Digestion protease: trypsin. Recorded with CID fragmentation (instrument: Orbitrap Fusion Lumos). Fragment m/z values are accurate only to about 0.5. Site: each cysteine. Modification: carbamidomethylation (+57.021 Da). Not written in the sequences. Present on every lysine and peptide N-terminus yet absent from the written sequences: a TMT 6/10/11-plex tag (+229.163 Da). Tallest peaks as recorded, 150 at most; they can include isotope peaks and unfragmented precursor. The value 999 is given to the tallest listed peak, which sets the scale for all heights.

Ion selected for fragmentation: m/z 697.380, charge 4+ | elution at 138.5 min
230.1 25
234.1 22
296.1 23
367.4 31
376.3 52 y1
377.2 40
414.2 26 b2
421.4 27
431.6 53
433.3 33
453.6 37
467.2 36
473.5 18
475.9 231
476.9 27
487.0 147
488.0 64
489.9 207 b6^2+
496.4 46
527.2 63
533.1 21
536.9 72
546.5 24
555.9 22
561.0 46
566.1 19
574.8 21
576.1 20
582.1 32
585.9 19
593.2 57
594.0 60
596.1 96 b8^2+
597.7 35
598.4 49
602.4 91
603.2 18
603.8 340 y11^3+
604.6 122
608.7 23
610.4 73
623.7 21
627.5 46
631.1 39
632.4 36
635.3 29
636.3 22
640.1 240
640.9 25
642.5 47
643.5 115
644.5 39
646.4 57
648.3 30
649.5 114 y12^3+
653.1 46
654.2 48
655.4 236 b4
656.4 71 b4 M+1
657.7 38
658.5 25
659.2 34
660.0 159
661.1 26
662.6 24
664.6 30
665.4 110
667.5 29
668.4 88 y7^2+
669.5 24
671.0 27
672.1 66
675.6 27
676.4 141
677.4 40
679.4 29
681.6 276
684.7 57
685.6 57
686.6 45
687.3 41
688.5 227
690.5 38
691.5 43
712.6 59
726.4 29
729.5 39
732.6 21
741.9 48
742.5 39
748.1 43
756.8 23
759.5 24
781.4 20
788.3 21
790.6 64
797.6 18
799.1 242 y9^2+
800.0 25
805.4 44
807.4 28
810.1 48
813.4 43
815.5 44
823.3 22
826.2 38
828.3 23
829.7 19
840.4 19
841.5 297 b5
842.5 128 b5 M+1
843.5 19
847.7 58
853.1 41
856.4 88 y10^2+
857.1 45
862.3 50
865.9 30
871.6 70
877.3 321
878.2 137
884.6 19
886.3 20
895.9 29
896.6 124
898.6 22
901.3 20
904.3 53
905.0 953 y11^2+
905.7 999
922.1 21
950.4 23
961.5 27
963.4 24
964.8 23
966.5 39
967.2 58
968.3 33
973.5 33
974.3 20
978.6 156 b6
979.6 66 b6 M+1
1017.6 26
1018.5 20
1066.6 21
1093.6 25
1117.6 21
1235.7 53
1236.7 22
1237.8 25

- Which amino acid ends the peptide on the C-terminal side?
  Lysine, i.e. K.

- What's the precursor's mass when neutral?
  Neutral mass: 2785.491 Da; formula: (m/z − 1.00728) × 4.

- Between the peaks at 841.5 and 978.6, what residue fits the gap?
  A difference of 137.1 is observed; it matches histidine (H), residue mass 137.1.

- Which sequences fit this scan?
  * LALQWHPDNFQSEEEKK, probability 99%

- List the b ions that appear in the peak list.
  b2, b4, b5, b6 and b8.